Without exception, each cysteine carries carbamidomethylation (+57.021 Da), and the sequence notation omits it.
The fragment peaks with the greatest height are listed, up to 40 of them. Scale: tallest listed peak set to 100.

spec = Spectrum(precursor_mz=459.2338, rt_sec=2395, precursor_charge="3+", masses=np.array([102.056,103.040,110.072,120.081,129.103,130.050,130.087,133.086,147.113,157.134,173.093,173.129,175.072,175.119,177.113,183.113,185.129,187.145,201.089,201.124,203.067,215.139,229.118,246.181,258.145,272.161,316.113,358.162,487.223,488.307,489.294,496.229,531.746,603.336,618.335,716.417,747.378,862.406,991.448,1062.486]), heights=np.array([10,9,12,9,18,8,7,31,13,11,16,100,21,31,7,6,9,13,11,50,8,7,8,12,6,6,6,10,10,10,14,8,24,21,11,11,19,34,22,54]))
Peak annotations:
- y1 +R, 175.119
- y3 +WK, 489.294
- y4 +E, 618.335
- y5 +E, 747.378
- y6 +D, 862.406
- y7 +E, 991.448
- y7²⁺, 496.229
- y8 +A, 1062.486
- y8²⁺, 531.746
- b2 +IS, 201.124
- y7-H2O²⁺, 487.223
- b2-H2O, 183.113
- a2, 173.129
- internal-IA-CO, 157.134
- internal-AE-CO, 173.093
- internal-IA, 185.129
- internal-AE, 201.089
- internal-SIA, 272.161
- internal-AED, 316.113
- imm(E), 102.056
Best candidate: ISIAEDEEWKR
How sure: 0.65
Close rivals: ISLAEDEEWKR, probability 0.30

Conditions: The sample was obtained from Homo sapiens. Sample conditions: material: liver tissue; method: LC-MS/MS, Q Exactive HF. Fragmentation was carried out by HCD.